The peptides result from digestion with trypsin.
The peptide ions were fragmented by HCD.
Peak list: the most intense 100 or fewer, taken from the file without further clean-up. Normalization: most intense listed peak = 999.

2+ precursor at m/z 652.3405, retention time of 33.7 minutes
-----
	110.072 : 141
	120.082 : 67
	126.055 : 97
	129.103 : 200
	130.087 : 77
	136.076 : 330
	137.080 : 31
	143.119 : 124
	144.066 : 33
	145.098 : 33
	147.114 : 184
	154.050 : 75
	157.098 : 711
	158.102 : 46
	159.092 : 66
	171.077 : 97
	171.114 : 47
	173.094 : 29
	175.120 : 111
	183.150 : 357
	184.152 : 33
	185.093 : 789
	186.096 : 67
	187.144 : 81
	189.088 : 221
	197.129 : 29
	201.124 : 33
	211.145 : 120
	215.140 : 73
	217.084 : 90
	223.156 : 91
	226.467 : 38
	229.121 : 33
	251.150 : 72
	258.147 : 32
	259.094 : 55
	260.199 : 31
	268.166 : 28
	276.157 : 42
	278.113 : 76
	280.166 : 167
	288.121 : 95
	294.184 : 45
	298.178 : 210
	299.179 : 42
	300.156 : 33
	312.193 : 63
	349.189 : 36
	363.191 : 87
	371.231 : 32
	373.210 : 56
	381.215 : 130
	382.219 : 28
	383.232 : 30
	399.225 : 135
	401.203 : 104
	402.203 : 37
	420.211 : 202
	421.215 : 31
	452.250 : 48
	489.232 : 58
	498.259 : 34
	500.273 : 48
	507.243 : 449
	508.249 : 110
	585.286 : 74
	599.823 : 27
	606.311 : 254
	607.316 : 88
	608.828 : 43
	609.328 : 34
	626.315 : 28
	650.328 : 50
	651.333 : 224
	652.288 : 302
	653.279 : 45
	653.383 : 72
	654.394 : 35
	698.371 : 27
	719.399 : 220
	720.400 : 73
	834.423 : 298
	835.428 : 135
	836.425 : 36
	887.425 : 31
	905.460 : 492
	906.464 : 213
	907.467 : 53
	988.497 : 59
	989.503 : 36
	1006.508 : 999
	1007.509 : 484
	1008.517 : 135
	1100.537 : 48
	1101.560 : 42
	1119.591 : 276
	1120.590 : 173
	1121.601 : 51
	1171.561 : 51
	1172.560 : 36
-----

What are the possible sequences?
SPITADIVSGSEK
Estimated probability: 0.99

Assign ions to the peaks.
129.10,y1-H2O
130.09,y1-NH3
145.10,int. TA-CO
147.11,y1
157.10,a2
158.10,a2 13C
173.09,int. TA
183.15,int. PI-CO
184.15,int. PI-CO 13C
185.09,b2
186.10,b2 13C
187.14,int. IT-CO
189.09,int. SE-CO
197.13,int. IT-H2O
201.12,int. DI-CO
211.15,int. PI
215.14,int. IT
217.08,int. SE
229.12,int. DI
258.15,y2-H2O
276.16,y2
280.17,b3-H2O
288.12,int. TAD
294.18,int. PIT-H2O
298.18,b3
299.18,b3 13C
300.16,int. ADI
312.19,int. PIT
363.19,y3
371.23,a4
381.22,b4-H2O
382.22,b4-H2O 13C
383.23,int. PITA
399.23,b4
401.20,int. ITAD
402.20,y4-H2O
420.21,y4
421.22,y4 13C
452.25,b5-H2O
489.23,y5-H2O
498.26,int. PITAD
507.24,y5
508.25,y5 13C
585.29,b6
599.82,y12-H2O++
606.31,y6
607.32,y6 13C
608.83,y12++
609.33,y12++ 13C
698.37,b7
719.40,y7
720.40,y7 13C
834.42,y8
835.43,y8 13C
836.43,y8 13C2
905.46,y9
906.46,y9 13C
907.47,y9 13C2
988.50,y10-H2O
989.50,y10-H2O 13C
1006.51,y10
1007.51,y10 13C
1008.52,y10 13C2
1119.59,y11
1120.59,y11 13C
1121.60,y11 13C2